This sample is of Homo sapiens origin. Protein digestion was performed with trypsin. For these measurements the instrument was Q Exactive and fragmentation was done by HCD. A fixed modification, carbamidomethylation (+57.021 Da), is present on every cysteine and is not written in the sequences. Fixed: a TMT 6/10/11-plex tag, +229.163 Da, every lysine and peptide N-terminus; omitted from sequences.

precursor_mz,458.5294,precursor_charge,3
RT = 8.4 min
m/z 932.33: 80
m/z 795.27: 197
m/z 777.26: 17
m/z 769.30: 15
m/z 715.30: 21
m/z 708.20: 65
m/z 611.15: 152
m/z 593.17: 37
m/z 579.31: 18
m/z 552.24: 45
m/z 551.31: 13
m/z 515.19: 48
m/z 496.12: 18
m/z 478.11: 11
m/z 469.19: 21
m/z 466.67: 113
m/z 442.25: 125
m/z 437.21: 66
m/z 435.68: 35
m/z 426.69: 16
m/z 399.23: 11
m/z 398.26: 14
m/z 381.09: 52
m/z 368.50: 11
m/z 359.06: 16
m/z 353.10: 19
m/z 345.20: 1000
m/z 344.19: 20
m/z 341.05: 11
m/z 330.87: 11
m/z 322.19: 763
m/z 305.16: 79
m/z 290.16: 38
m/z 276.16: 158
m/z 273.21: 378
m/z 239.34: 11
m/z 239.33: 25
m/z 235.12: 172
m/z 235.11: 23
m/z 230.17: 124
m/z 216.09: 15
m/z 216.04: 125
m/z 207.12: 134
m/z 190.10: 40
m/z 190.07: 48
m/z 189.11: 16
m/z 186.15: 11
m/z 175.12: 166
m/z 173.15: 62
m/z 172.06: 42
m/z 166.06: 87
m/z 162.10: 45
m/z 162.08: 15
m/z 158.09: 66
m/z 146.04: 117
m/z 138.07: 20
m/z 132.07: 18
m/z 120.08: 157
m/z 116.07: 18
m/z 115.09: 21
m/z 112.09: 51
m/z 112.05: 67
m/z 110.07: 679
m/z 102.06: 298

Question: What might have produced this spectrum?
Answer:
  DPHY[Phospho]DDFR (prob. 0.99)

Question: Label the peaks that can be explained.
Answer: 345.20 (b1); 322.19 (y2); 110.07 (Imm-H); 795.27 (y5); 235.12 (internal-PH); 175.12 (y1); 120.08 (Imm-F); 611.15 (internal-HY[Phospho]DD); 207.12 (internal-PH-CO); 442.25 (b2); 216.04 (Imm-Y(ph)); 230.17 (cleaved tag); 466.67 (y6^2); 932.33 (y6); 305.16 (y2-NH3); 437.21 (y3); 158.09 (y1-NH3); 708.20 (internal-PHY[Phospho]DD); 381.09 (internal-HY[Phospho]); 112.09 (Imm-R-NH3); 515.19 (y7^2); 552.24 (y4); 290.16 (b3^2); 593.17 (internal-PHY[Phospho]D); 469.19 (b5^2); 353.10 (internal-HY[Phospho]-CO); 579.31 (b3); 496.12 (internal-HY[Phospho]D); 777.26 (y5-H2O); 359.06 (internal-Y[Phospho]D); 551.31 (a3)

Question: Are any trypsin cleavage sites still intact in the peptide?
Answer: There are none.

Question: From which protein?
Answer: Lipolysis-stimulated lipoprotein receptor (LSR, Q86X29), residues 548 to 555.

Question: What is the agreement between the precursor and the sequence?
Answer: The theoretical value, m/z 458.5290, yields a relative error of +0.9 ppm.